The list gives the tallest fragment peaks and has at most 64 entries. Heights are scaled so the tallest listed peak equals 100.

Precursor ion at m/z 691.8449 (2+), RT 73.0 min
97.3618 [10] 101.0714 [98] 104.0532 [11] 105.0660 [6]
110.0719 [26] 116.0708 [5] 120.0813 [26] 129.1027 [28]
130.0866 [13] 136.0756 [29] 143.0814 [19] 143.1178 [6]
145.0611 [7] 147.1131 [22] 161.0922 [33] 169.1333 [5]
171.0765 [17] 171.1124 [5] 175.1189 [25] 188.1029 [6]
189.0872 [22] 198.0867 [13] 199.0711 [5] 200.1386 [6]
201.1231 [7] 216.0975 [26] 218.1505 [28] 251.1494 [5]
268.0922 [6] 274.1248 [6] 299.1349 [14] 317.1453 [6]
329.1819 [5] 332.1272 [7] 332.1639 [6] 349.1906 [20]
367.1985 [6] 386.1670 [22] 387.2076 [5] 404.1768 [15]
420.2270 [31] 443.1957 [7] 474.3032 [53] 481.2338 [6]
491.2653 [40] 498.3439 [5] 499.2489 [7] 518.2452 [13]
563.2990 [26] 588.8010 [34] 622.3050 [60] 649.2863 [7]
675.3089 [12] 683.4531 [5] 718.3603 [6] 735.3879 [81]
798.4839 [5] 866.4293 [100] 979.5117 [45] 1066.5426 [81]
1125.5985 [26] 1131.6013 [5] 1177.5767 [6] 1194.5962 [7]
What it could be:
#1 TSQSLMLMAAMAK: 99%
Mods: none; Molecular formula: C57H103N15O18S3; Calculated mass: 1381.6768 Da; From protein: Mur ligase, middle domain protein (Pden_2407, A1B4Q1); Position in protein: 669-681; Protein's organism: Paracoccus denitrificans; Stretches of unproven order: T1-S2
Ions assigned:
101.0714 immonium Q
104.0532 immonium M
129.1027 y1-H2O
130.0866 y1-NH3
143.0814 AA internal
147.1131 y1
161.0922 a2
171.0765 b2-H2O
188.1029 SQ-CO internal
189.0872 b2
198.0867 SQ-H2O internal
200.1386 y2-H2O
201.1231 y2-NH3
216.0975 SQ internal
218.1505 y2
299.1349 b3-H2O
317.1453 b3
329.1819 QSL internal
332.1639 y3-NH3
349.1906 y3
386.1670 b4-H2O
387.2076 LMAA internal
404.1768 b4
420.2270 y4
491.2653 y5
499.2489 b5-H2O
588.8010 y11-H2O++
622.3050 y6
718.3603 y7-NH3
735.3879 y7
866.4293 y8
979.5117 y9
1066.5426 y10
1177.5767 y11-NH3
1194.5962 y11

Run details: Derived from Paracoccus denitrificans SD1. Peptides were produced with trypsin as the protease. Fragment spectra were generated by HCD and measured on Orbitrap Exploris 480.